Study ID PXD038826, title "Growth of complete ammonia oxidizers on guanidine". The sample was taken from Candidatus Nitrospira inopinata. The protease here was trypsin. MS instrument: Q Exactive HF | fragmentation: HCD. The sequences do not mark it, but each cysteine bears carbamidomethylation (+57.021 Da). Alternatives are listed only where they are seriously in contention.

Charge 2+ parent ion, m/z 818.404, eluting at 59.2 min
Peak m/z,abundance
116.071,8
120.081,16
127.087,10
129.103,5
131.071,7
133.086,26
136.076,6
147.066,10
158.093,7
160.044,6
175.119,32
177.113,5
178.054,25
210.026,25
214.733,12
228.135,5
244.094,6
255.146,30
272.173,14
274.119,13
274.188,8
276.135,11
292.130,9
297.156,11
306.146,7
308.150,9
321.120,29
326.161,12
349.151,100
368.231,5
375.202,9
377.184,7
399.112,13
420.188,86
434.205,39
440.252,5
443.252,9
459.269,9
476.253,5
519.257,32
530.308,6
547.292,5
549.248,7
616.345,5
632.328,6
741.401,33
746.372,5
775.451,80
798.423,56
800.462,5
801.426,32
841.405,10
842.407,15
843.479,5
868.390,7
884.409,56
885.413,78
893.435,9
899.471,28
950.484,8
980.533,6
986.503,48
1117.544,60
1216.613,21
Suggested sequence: [Carbamyl]-TFGAVMSTGPNAGQVR
Confidence in the match: 90%
Not ruled out: none
Calculated monoisotopic mass: 1634.7835 Da; Backbone bonds with an ion: 13 of 15; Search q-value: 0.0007; Protein match: CRISPR-associated protein Csd2 (NITINOP_2581, A0A0S4KSV4); Neutral mass: 1634.793 Da
Fragment annotation:
m/z 120.081: immonium F
m/z 158.093: y1-NH3
m/z 175.119: y1
m/z 228.135: int(QV)
m/z 274.119: b2-H2O
m/z 274.188: y2
m/z 276.135: int(FGA)
m/z 292.130: b2
m/z 349.151: b3
m/z 375.202: int(FGAV)
m/z 420.188: b4
m/z 459.269: y4
m/z 519.257: b5
m/z 530.308: y5
m/z 741.401: y7
m/z 746.372: y15++
m/z 798.423: y8
m/z 899.471: y9
m/z 986.503: y10
m/z 1117.544: y11
m/z 1216.613: y12